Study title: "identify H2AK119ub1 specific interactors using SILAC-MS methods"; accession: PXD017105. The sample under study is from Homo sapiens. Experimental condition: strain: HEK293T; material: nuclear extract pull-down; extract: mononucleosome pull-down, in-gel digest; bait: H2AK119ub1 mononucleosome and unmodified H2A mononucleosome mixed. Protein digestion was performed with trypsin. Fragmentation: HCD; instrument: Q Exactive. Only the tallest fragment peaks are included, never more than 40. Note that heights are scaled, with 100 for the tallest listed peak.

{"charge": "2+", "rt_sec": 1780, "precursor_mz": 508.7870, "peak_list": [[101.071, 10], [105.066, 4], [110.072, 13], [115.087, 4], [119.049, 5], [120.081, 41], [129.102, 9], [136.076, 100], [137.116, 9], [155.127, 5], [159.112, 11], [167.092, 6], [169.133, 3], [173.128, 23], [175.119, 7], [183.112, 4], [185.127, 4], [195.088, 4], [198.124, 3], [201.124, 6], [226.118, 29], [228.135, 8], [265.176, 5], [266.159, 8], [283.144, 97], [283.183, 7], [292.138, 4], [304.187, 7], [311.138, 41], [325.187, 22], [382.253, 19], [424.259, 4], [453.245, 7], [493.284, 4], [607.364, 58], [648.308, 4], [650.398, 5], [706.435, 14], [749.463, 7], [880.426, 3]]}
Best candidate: YFVPQVQK[Label:13C(6)15N(2)]
Match confidence: confident, 99%
Next best: nothing close
Molecular formula: C43[13C]6H73N9[15N]2O12 | Theoretical neutral mass: 1015.5582 Da | Backbone bonds with an ion: 5 of 7 | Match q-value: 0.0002 | Protein match: Tigger transposable element-derived protein 2 (TIGD2, Q4W5G0) | Location: 269-276 | Species: Homo sapiens
Peak identities:
- y1, 155.127
- y2, 283.183
- y3, 382.253
- y5, 607.364
- y5(2+), 304.187
- y6, 706.435
- b2, 311.138
- y1-H2O, 137.116
- y2-H2O, 265.176
- y2-NH3, 266.159
- y4-NH3, 493.284
- a2, 283.144
- internal PQ-CO, 198.124
- internal PQ, 226.118
- internal QV, 228.135
- internal VPQ, 325.187
- internal PQVQ, 453.245
- imm. Q, 101.071
- imm. F, 120.081
- imm. Y, 136.076